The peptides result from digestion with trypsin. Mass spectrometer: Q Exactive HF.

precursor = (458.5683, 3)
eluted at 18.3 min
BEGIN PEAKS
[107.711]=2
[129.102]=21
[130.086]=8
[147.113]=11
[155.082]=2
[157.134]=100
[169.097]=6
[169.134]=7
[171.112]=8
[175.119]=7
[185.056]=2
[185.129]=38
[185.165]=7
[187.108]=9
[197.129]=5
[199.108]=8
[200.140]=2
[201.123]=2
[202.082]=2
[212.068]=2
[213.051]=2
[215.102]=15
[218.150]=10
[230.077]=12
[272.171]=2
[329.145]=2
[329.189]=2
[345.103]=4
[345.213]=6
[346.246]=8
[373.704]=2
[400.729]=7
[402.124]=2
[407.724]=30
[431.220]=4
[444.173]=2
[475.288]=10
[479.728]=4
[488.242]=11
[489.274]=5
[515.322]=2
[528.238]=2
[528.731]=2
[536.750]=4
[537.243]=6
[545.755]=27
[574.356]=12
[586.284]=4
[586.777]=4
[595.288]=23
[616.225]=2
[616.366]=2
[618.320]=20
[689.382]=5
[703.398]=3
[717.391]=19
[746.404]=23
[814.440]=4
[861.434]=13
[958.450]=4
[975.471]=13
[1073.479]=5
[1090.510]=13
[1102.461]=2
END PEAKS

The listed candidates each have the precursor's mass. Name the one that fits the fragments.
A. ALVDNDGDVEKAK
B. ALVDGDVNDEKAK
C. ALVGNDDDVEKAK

A
Matched fragment ions of the b and y series: 16 for A, 10 for B and 10 for C.

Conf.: 99%
Peaks accounted for: 129.102 [y1-H2O]; 130.086 [y1-NH3]; 147.113 [y1]; 157.134 [a2]; 185.129 [b2]; 187.108 [VD-CO internal]; 200.140 [y2-H2O]; 201.123 [y2-NH3]; 202.082 [DN-CO internal]; 215.102 [VD internal]; 218.150 [y2]; 230.077 [DN internal]; 329.145 [VDN internal]; 345.103 [DND internal]; 346.246 [y3]; 373.704 [y7++]; 402.124 [DNDG internal]; 431.220 [y8++]; 444.173 [VDND internal]; 475.288 [y4]; 479.728 [y9-NH3++]; 488.242 [y9++]; 536.750 [y10-H2O++]; 537.243 [y10-NH3++]; 545.755 [y10++]; 574.356 [y5]; 586.284 [y11-H2O++]; 586.777 [y11-NH3++]; 595.288 [y11++]; 689.382 [y6]; 746.404 [y7]; 861.434 [y8]; 958.450 [y9-NH3]; 975.471 [y9]; 1073.479 [y10-NH3]; 1090.510 [y10]